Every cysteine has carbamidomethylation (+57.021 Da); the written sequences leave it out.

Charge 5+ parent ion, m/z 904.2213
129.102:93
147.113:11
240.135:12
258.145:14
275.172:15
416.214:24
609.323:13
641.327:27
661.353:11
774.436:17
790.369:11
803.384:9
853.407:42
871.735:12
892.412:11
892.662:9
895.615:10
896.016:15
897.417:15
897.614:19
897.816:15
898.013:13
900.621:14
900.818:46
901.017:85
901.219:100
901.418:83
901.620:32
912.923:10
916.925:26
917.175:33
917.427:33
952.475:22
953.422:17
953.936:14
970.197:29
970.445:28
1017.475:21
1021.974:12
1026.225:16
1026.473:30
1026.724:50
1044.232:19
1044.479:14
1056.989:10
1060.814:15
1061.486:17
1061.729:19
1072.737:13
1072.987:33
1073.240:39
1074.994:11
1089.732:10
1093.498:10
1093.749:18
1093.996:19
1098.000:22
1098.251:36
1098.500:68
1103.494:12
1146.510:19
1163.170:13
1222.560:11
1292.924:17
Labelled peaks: y1 +K 147.11; y2 +Q 275.17; y5 +EEK 661.35; y6 +L 774.44; y10++ 609.32; y17++ 1017.48; y18++ +D 1074.99; y27+++ 1103.49; y28+++ +E 1146.51; y32+++ 1292.92; b4 416.21; b6 +PQ 641.33; b8 +PD 853.41; b9 +V 952.48; b20+++ 790.37; y1-H2O 129.10; y2-NH3 258.15; p-H2O^5 900.62; p-NH3^5 900.82; p-NH3^5 isotope 901.02; p-NH3^5 2nd isotope 901.22; p-NH3^5 3rd isotope 901.42
Match: KTDAPQPDVKEEEEEKEEEKDKGDEEEEGEEKLEEKQK - good
Chemical formula: C186H298N48O82
Backbone bonds with an ion: 13 of 37
Taxon: Homo sapiens
Measured neutral mass: 4516.070 Da
Residues the ladder does not order: K1-A4, P5-Q6, P7-D8, E12-K20, K22-E28, G29-K32, E34-K36

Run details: Origin (species): Homo sapiens. The sample: clinical group: histologically normal; time: fetal; material: gut; extract: basic reversed-phase peptide fractionation; method: basic reversed-phase fractionation, LTQ Orbitrap Elite; fraction: 02. Proteolysis was carried out with trypsin. Fragmentation = HCD.